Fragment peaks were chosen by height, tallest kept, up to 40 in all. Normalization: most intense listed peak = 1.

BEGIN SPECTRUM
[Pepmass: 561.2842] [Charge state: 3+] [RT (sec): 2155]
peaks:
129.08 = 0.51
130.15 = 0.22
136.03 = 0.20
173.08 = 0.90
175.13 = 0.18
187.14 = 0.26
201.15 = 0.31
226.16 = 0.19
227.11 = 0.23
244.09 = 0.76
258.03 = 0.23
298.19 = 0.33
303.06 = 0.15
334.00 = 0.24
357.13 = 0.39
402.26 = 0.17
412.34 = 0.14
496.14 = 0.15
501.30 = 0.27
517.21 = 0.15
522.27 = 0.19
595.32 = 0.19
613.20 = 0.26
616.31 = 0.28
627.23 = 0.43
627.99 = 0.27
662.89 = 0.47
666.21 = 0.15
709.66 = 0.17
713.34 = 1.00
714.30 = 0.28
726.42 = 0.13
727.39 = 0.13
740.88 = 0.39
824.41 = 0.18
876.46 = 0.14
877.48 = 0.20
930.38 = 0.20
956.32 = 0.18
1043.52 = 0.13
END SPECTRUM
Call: VSEPEAIDQPDVVQR
Assignment confidence: firm
Intensity explained: 36%
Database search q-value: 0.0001
Protein match: Brefeldin A-inhibited guanine nucleotide-exchange protein 3 (Arfgef3, Q3UGY8)
Neutral mass: 1680.831 Da
Ion assignments: y6 (713.34) | y6 2+ (357.13) | y6 isotope (714.30) | y5 (616.31) | y4 (501.30) | b6 (613.20) | b2 (187.14) | b6-H2O (595.32) | y1 (175.13) | y8 (956.32) | y7-NH3 (824.41) | y3 (402.26) | y2 (303.06) | b8-H2O 2+ or y7-H2O 2+ (412.34) | b7 (726.42)

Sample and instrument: In terms of species, the sample is from Mus musculus. Sample details: strain: Swiss; material: brain synaptic membrane fraction; time: postnatal day 15; extract: co-immunoprecipitation, on-bead tryptic digest. Proteins were digested with trypsin. The instrument was Orbitrap Fusion, and the fragmentation method was HCD. Fragment masses are of low resolution, good to about 0.5 m/z.